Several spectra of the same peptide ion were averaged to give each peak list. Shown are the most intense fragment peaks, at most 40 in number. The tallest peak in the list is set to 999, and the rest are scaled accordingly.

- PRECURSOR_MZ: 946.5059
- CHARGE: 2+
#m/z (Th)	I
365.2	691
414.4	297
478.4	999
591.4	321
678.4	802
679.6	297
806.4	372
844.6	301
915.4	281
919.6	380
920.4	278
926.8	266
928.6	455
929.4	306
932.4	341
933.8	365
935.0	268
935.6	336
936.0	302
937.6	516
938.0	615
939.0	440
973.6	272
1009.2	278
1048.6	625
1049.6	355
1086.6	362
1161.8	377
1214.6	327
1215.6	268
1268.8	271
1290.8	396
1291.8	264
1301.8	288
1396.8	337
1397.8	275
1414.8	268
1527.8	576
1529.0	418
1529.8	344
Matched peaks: 365.2 y3 | 478.4 y4 | 591.4 y5 | 678.4 y6 | 806.4 y7 | 919.6 y8 | 1048.6 y9 | 1161.8 y10 | 1290.8 y11 | 844.6 b8 | 973.6 b9 | 1086.6 b10 | 1214.6 b11 | 1301.8 b12 | 1414.8 b13 | 1527.8 b14 | 1396.8 b13-H2O | 938.0 precursor-H2O^2+ | 679.6 y6 M+1 | 920.4 y8 M+1 | 1049.6 y9 M+1 | 1215.6 b11 M+1 | 1291.8 y11 M+1 | 1397.8 b13-H2O M+1 | 1529.0 b14 M+1
Ranking:
  SSVQSLEIELQSLLAM[+15.9949]K - almost certain
Backbone bonds with an ion: 9 of 16
Order taken from the database: S1-L6, A15-K17

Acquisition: The sample was taken from Danio rerio. Tandem mass spectra were obtained by CID. Fragments were measured at unit resolution, so match them within 0.5 m/z.